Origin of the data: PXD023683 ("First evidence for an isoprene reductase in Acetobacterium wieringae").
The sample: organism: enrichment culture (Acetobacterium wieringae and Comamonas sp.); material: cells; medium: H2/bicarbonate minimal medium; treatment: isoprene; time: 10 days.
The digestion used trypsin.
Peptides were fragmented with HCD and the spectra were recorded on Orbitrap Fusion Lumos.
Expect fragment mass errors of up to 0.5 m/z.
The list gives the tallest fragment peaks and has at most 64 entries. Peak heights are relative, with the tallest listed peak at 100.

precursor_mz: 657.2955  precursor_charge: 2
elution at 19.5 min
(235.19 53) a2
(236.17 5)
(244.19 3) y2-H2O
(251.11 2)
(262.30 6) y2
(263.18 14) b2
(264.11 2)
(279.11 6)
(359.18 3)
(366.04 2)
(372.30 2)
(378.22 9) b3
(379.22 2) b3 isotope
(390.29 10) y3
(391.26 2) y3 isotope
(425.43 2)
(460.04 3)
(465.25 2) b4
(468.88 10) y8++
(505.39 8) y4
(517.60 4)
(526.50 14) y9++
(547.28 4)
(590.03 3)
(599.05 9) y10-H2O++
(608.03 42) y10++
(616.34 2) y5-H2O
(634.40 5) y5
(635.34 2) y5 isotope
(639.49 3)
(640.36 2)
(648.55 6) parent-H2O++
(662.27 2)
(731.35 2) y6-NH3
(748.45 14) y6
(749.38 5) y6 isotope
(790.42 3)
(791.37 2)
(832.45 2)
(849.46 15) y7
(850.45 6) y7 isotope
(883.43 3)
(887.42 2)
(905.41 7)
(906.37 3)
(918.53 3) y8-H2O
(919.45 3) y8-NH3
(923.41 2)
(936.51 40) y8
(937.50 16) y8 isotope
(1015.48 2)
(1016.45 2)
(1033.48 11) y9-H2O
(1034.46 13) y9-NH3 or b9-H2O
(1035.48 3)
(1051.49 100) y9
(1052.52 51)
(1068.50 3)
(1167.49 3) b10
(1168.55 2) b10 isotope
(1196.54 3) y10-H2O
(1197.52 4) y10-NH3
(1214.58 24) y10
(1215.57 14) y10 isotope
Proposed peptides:
* VYDSTNEDKDK (prob. 99%)
Modified residues: none | Error: -1.4 ppm | Intensity explained: 79% | Residues whose order the peaks leave open: none